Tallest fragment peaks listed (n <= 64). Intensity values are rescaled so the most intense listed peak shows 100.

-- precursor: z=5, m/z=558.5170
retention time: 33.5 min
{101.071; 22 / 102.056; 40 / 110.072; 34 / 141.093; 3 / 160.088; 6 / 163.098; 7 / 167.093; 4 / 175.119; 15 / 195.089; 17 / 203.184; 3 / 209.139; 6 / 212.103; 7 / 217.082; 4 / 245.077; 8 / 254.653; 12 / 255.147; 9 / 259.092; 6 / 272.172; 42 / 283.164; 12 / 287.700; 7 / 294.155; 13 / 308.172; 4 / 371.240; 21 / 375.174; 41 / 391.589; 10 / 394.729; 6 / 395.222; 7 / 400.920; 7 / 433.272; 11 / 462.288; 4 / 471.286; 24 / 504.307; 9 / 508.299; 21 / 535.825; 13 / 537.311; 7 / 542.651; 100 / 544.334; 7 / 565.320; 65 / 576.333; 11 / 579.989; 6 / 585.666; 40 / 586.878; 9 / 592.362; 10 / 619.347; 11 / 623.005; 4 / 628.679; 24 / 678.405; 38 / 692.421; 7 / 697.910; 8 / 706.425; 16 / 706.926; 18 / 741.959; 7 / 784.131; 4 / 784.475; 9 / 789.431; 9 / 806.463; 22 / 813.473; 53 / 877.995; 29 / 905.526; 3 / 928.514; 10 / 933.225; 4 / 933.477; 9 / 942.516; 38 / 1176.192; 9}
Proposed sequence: [iTRAQ8plex]-LRPRPYLPNVDEEVQIGHVPR (99%)
Modified residues: an iTRAQ 8-plex tag on the N-terminus
Chemical formula: C118[13C]7H202N37[15N]O34
Monoisotopic mass: 2787.5451 Da
Precursor error: +1.3 ppm
Bonds covered: 16 of 20
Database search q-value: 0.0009
Measured neutral mass: 2787.549 Da
Peak annotations:
{101.071; 22 [immonium Q] / 102.056; 40 [immonium E] / 110.072; 34 [immonium H] / 141.093; 3 [none] / 160.088; 6 [none] / 163.098; 7 [none] / 167.093; 4 [internal GH-CO] / 175.119; 15 [y(1)] / 195.089; 17 [internal GH] / 203.184; 3 [none] / 209.139; 6 [none] / 212.103; 7 [internal PN] / 217.082; 4 [internal DE-CO] / 245.077; 8 [internal DE] / 254.653; 12 [y(4)^2+] / 255.147; 9 [y(2)-NH3] / 259.092; 6 [internal EE] / 272.172; 42 [y(2)] / 283.164; 12 [y(5)^2+] / 287.700; 7 [b(2)^2+] / 294.155; 13 [internal GHV] / 308.172; 4 [internal IGH] / 371.240; 21 [y(3)] / 375.174; 41 [none] / 391.589; 10 [none] / 394.729; 6 [none] / 395.222; 7 [y(7)-NH3^2+] / 400.920; 7 [b(7)^3+] / 433.272; 11 [b(8)^3+] / 462.288; 4 [none] / 471.286; 24 [b(9)^3+] / 504.307; 9 [b(10)^3+] / 508.299; 21 [y(4)] / 535.825; 13 [b(6)-NH3^2+] / 537.311; 7 [none] / 542.651; 100 [b(11)^3+] / 544.334; 7 [b(6)^2+] / 565.320; 65 [y(5)] / 576.333; 11 [none] / 579.989; 6 [none] / 585.666; 40 [b(12)^3+] / 586.878; 9 [none] / 592.362; 10 [b(7)-NH3^2+] / 619.347; 11 [none] / 623.005; 4 [none] / 628.679; 24 [b(13)^3+] / 678.405; 38 [y(6)] / 692.421; 7 [none] / 697.910; 8 [b(9)-NH3^2+] / 706.425; 16 [b(9)^2+] / 706.926; 18 [b(9)^2+ 13C] / 741.959; 7 [none] / 784.131; 4 [none] / 784.475; 9 [none] / 789.431; 9 [y(7)-NH3] / 806.463; 22 [y(7)] / 813.473; 53 [b(11)^2+] / 877.995; 29 [b(12)^2+] / 905.526; 3 [y(8)] / 928.514; 10 [none] / 933.225; 4 [none] / 933.477; 9 [none] / 942.516; 38 [b(13)^2+] / 1176.192; 9 [none]}

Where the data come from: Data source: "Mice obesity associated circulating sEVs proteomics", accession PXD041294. The study asks how obesity changes the protein cargo of circulating small extracellular vesicles (sEVs) and how this affects breast cancer. Plasma sEVs from C57BL/6 mice fed a high fat diet or a matched control diet (4 female and 4 male each) were profiled by iTRAQ 8-plex quantitative proteomics, with all groups pooled into one labelled mixture. The peptides come from proteins digested with trypsin. Mass spectrometer used: Q Exactive.